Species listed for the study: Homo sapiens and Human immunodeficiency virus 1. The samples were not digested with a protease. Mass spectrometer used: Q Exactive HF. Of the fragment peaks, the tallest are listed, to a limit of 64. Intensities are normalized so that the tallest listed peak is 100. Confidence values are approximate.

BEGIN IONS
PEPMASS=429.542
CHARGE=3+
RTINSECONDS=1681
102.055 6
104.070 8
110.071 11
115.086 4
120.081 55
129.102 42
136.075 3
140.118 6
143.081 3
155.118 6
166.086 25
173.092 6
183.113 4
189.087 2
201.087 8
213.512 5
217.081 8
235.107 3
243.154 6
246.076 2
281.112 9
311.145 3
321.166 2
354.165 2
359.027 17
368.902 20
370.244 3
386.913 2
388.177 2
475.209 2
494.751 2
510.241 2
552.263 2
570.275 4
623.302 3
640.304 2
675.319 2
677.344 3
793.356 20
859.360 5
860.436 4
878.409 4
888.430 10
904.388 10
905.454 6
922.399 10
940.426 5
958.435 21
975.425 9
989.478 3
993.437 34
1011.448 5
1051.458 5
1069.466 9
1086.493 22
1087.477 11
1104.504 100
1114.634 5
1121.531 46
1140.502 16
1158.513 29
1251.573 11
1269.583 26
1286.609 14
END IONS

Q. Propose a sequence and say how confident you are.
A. KAEGPERHTDF
ID confidence: 0.99

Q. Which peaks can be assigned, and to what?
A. b10-NH3 1104.504, imm F 120.081, b10 1121.531, y10 1158.513, y1 166.086, y8 958.435, y10-H2O 1140.502, prec 1286.609, imm H 110.071, y9 1087.477, b8-NH3 888.430, y2 281.112, y9-H2O 1069.466, internal-TD 217.081, internal-AE 201.087, internal-AE-CO 173.092, imm E 102.055, b8 905.454, y8-H2O 940.426, b2-NH3 183.113, b9-NH3 989.478, y5 675.319, internal-TD-CO 189.087, internal-RHTD 510.241, b10-H2O^2 552.263, b9-H2O^2 494.751